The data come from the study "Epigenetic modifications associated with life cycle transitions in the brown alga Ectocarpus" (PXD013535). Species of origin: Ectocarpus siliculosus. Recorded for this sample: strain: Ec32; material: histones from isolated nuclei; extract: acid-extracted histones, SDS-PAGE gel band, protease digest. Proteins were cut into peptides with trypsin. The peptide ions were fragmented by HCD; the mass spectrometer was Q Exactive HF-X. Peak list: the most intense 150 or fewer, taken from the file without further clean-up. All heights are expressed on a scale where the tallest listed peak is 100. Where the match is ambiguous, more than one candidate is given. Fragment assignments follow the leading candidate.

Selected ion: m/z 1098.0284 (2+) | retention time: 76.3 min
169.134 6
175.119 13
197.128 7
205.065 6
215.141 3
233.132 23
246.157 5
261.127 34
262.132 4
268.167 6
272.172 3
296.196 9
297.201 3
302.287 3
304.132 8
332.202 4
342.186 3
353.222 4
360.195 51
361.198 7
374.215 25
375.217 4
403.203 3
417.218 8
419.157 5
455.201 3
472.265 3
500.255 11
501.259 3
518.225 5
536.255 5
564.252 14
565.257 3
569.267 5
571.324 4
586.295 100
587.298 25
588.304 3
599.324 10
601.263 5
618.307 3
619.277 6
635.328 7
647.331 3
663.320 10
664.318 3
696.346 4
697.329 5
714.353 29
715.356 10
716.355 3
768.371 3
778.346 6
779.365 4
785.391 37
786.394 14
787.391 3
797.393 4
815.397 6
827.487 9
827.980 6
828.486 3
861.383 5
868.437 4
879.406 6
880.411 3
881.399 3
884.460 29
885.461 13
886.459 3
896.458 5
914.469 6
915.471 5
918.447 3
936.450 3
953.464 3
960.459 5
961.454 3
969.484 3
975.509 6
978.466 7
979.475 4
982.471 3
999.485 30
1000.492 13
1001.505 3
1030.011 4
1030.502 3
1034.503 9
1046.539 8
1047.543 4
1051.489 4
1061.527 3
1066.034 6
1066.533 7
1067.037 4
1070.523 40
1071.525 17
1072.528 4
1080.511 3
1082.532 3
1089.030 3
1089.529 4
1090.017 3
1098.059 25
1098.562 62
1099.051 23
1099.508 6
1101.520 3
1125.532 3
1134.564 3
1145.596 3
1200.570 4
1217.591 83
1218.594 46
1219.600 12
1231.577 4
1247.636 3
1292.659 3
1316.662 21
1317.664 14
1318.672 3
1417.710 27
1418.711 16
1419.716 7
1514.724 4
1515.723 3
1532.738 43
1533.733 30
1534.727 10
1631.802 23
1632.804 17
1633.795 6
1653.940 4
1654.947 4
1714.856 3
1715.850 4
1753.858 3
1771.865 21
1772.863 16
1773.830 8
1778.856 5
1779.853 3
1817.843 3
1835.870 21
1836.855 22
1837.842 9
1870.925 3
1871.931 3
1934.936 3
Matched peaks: 175.119 y1 +R, 246.157 y2 +A, 374.215 y3 +Q, 586.295 y5 +PD, 714.353 y6 +Q, 785.391 y7 +A, 884.460 y8 +V, 999.485 y9 +D, 1070.523 y10 +A, 1217.591 y11 +F, 1316.662 y12 +V, 1417.710 y13 +T, 1532.738 y14 +D, 1631.802 y15 +V, 1835.870 y17 +GM(ox), 1934.936 y18 +V, 261.127 b2 +M(ox)L, 360.195 b3 +V, 417.218 b4 +G, 564.252 b5 +M(ox), 663.320 b6 +V, 778.346 b7 +D, 978.466 b9 +TV, 1125.532 b10 +F, 569.267 y5-NH3, 696.346 y6-H2O, 697.329 y6-NH3, 768.371 y7-NH3, 1200.570 y11-NH3, 1514.724 y14-H2O, 1771.865 y17-CH4SO, 1817.843 y17-H2O, 1870.925 y18-CH4SO, 197.128 b2-CH4SO, 296.196 b3-CH4SO, 342.186 b3-H2O, 353.222 b4-CH4SO, 500.255 b5-CH4SO, 599.324 b6-CH4SO, 815.397 b8-CH4SO, 861.383 b8-H2O, 914.469 b9-CH4SO, 960.459 b9-H2O, 1061.527 b10-CH4SO, 233.132 a2, 332.202 a3, 536.255 a5, 635.328 a6, 1066.034 precursor-CH4SO++, 1089.030 precursor-H2O++, 205.065 int. GM(ox), 304.132 int. VGM(ox), 403.203 int. VGM(ox)V, 419.157 int. GM(ox)VD, 262.132 b2 isotope, 297.201 b3-CH4SO isotope, 361.198 b3 isotope, 375.217 y3 isotope, 501.259 b5-CH4SO isotope, 565.257 b5 isotope, 587.298 y5 isotope, 588.304 y5 2nd isotope, 664.318 b6 isotope, 715.356 y6 isotope, 716.355 y6 2nd isotope, 786.394 y7 isotope, 787.391 y7 2nd isotope, 885.461 y8 isotope, 886.459 y8 2nd isotope, 915.471 b9-CH4SO isotope, 961.454 b9-H2O isotope, 979.475 b9 isotope, 1000.492 y9 isotope, 1066.533 precursor-CH4SO++ isotope, 1067.037 precursor-CH4SO++ 2nd isotope, 1071.525 y10 isotope, 1072.528 y10 2nd isotope, 1089.529 precursor-H2O++ isotope, 1218.594 y11 isotope, 1219.600 y11 2nd isotope, 1317.664 y12 isotope, 1318.672 y12 2nd isotope, 1418.711 y13 isotope, 1419.716 y13 2nd isotope, 1515.723 y14-H2O isotope, 1533.733 y14 isotope, 1534.727 y14 2nd isotope, 1632.804 y15 isotope, 1633.795 y15 2nd isotope, 1772.863 y17-CH4SO isotope, 1871.931 y18-CH4SO isotope
Best match: M(ox)LVGM(ox)VDTVFADVAQPDQAR
Match confidence: 99%
Close rivals: none close
Modifications: oxidation on M1 and oxidation on M5
Elemental formula: C93H151N25O32S2
Calculated mass: 2194.0398 Da
Cleavages seen: 17 of 19
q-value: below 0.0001
From protein: rRNA 2'-O-methyltransferase fibrillarin (Esi_0055_0035, D7G473)
Protein positions: 152-171